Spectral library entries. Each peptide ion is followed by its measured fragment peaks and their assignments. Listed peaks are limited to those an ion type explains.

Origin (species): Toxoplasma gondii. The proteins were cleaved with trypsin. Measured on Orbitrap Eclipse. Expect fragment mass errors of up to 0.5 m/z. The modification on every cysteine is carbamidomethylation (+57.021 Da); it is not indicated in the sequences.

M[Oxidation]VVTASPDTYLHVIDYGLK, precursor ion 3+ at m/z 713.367
120.12 555 "a1"
136.06 353 "imm Y"
219.14 931 "a2"
247.20 504 "b2"
346.19 533 "b3"
480.29 621 "y4"
708.72 434 "y6"
767.71 1000 "y13^2"
807.59 355 "y7"
810.92 356 "y14^2"
944.67 418 "y8"
945.68 305 "y8 isotope"
946.93 769 "y17^2"
1057.65 350 "y9"
Conf.: very high

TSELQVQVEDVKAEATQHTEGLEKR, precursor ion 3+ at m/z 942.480
171.09 121 "b2-H2O"
175.14 175 "y1"
300.17 278 "b3-H2O"
303.23 184 "y2"
318.16 301 "b3"
431.25 195 "b4"
541.30 112 "b5-H2O"
559.36 177 "b5"
602.40 127 "y5"
658.44 110 "b6"
799.60 229 "y14^2"
832.57 154 "y7"
837.06 119 "y22^3"
849.20 252 "y15^2"
880.19 111 "y23^3"
906.72 206 "y16^2"
969.65 164 "y8"
970.90 384 "y17^2"
1020.85 510 "y18^2"
1084.91 951 "y19^2"
1097.69 100 "y9"
1134.44 1000 "y20^2"
1198.49 545 "y21^2 or y10"
1254.98 210 "y22^2"
1269.74 108 "y11"
1469.89 151 "y13"
1470.91 102 "y13 isotope"
Conf.: very high

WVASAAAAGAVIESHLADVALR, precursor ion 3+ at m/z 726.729
175.20 240 "y1"
258.15 1000 "a2 or b5^2"
286.22 333 "b2"
357.23 281 "b3"
612.35 429 "y11^2"
644.57 349 "y6"
720.87 229 "parent-H2O^3"
761.65 461 "y15^2"
797.17 422 "y16^2"
832.72 331 "y17^2"
911.79 310 "y19^2"
947.02 476 "y20^2"
981.72 366 "y9"
1110.69 314 "y10"
1223.80 468 "y11"
1224.82 309 "y11 isotope"
1322.94 223 "y12"
Conf.: very high

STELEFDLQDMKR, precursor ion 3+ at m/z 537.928
120.10 995 "imm F"
161.08 527 "a2"
175.07 578 "y1"
395.84 809 "y6^2"
453.35 671 "y7^2"
526.59 1000 "y8^2"
591.54 659 "y9^2"
677.44 596 "y5"
790.52 733 "y6"
1052.66 693 "y8"
Conf.: very high